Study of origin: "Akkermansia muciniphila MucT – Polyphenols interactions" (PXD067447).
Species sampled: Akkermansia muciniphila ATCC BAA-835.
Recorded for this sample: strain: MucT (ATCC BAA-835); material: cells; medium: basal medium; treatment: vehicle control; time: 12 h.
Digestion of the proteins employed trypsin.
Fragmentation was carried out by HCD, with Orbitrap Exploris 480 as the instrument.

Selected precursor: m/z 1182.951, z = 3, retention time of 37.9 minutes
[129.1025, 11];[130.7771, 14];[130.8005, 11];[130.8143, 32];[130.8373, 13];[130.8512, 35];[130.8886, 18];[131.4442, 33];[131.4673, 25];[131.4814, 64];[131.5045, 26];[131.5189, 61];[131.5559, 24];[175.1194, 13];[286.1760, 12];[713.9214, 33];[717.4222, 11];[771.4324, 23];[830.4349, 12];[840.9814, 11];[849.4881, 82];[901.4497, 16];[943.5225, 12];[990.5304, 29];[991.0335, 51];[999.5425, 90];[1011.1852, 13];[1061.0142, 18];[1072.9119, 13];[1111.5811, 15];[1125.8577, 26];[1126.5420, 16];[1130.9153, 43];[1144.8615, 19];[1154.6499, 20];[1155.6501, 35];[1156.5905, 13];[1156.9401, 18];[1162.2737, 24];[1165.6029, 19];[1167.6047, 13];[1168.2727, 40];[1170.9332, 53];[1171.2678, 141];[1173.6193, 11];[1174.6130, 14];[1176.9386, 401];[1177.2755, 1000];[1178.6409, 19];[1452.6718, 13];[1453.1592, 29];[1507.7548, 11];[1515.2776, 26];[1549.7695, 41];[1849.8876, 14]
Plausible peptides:
  SGGELPTQLFRFTDQGDRDITIRPELTASLGR | possible
Annotation: y1+ (175.1194), y7+ (717.4222), y9+ (943.5225), y13++ (713.9214), y14++ (771.4324), y15++ (849.4881), y18++ (999.5425), b14+ (1549.7695), b17+ (1849.8876), b19++ (1061.0142), y15-NH3++ (840.9814), y18-H2O++ (990.5304), y18-NH3++ (991.0335), precursor-H2O+++ (1176.9386), precursor-NH3+++ (1177.2755), int(LTA) (286.1760)